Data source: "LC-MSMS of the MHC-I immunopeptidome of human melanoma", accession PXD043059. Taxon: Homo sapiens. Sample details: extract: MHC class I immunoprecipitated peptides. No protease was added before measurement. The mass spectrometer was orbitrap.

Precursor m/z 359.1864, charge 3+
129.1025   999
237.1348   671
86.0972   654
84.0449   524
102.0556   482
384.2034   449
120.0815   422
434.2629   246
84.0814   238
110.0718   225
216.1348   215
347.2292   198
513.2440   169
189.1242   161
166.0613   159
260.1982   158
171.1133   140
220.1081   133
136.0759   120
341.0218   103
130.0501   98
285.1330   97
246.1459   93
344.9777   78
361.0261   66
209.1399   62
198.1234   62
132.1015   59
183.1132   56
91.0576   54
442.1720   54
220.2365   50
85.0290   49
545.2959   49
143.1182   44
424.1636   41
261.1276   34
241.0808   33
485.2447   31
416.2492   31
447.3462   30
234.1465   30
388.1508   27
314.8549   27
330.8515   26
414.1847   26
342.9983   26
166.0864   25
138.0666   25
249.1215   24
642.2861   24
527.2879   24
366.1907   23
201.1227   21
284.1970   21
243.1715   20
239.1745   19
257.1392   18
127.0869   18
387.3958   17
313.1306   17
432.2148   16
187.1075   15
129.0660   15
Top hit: VHFEESSKL 99%
Elemental formula: C48H74N12O16
Calculated monoisotopic mass: 1074.5346 Da
Protein match: X-ray repair cross-complementing protein 6 (XRCC6, P12956)
Precursor neutral mass: 1074.537 Da
Labelled peaks:
129.1025   999 <?>
237.1348   671 <b2>
86.0972   654 <imm. L/I>
84.0449   524 <imm. E-H2O>
102.0556   482 <imm. E>
384.2034   449 <b3>
120.0815   422 <imm. F>
434.2629   246 <y4>
84.0814   238 <imm. K-NH3>
110.0718   225 <imm. H>
216.1348   215 <internal-SK>
347.2292   198 <y3>
513.2440   169 <b4>
189.1242   161 <?>
166.0613   159 <?>
260.1982   158 <y2>
171.1133   140 <?>
220.1081   133 <?>
136.0759   120 <?>
341.0218   103 <?>
130.0501   98 <?>
285.1330   97 <internal-HF>
246.1459   93 <?>
344.9777   78 <?>
361.0261   66 <?>
209.1399   62 <a2>
198.1234   62 <internal-SK-H2O>
132.1015   59 <y1>
183.1132   56 <?>
91.0576   54 <?>
442.1720   54 <?>
220.2365   50 <?>
85.0290   49 <?>
545.2959   49 <y5-H2O>
143.1182   44 <?>
424.1636   41 <?>
261.1276   34 <?>
241.0808   33 <?>
485.2447   31 <?>
416.2492   31 <y4-H2O>
447.3462   30 <?>
234.1465   30 <?>
388.1508   27 <?>
314.8549   27 <?>
330.8515   26 <?>
414.1847   26 <?>
342.9983   26 <?>
166.0864   25 <?>
138.0666   25 <?>
249.1215   24 <?>
642.2861   24 <b5>
527.2879   24 <?>
366.1907   23 <b3-H2O>
201.1227   21 <?>
284.1970   21 <?>
243.1715   20 <y2-NH3>
239.1745   19 <?>
257.1392   18 <internal-HF-CO>
127.0869   18 <?>
387.3958   17 <?>
313.1306   17 <?>
432.2148   16 <?>
187.1075   15 <?>
129.0660   15 <?>